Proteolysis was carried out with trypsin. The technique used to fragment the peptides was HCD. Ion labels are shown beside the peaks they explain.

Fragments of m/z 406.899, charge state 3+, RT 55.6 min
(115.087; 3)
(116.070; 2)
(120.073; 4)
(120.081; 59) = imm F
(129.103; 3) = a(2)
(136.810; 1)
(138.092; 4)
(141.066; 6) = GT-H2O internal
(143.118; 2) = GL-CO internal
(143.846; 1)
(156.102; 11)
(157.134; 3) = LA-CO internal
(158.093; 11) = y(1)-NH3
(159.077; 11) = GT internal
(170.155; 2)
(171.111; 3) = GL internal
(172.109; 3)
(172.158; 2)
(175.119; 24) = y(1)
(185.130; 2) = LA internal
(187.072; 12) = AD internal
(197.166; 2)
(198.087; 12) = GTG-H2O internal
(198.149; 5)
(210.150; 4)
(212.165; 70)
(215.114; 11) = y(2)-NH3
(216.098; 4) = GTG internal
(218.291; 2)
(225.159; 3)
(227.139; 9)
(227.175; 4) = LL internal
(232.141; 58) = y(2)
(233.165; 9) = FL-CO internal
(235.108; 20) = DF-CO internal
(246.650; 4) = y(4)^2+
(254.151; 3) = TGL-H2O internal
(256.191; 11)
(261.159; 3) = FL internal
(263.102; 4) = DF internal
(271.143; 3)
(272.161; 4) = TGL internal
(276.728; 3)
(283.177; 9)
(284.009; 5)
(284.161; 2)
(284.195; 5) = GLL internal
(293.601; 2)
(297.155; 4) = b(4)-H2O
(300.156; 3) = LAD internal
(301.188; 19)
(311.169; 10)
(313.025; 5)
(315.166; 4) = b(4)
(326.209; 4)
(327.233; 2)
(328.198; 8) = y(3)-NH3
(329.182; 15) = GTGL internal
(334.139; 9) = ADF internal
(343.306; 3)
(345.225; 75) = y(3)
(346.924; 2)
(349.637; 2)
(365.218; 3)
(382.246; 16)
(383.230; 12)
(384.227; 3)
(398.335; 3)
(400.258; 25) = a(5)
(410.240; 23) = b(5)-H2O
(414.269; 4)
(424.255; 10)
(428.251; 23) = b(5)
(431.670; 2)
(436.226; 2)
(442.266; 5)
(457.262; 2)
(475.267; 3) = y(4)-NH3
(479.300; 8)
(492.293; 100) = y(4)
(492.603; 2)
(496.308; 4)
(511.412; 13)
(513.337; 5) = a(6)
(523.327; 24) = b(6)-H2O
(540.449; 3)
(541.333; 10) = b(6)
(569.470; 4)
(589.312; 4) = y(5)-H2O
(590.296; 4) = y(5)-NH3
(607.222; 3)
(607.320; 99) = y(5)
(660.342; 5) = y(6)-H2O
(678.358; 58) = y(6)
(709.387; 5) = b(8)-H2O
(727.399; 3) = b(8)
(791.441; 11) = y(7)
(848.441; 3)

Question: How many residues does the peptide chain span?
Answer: It has 12 residues.

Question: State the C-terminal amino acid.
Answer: Arginine, R.

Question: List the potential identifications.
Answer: {"VGTGLLADFLGR": "99%"}

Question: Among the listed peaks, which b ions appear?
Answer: b4, b5, b6 and b8.

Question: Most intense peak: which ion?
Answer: For m/z 492.293, the assignment is y(4): the last 4 residues (FLGR), charge 1+.

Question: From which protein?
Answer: Transcription factor Gibbin (AHDC1, Q5TGY3), residues 1483 to 1494.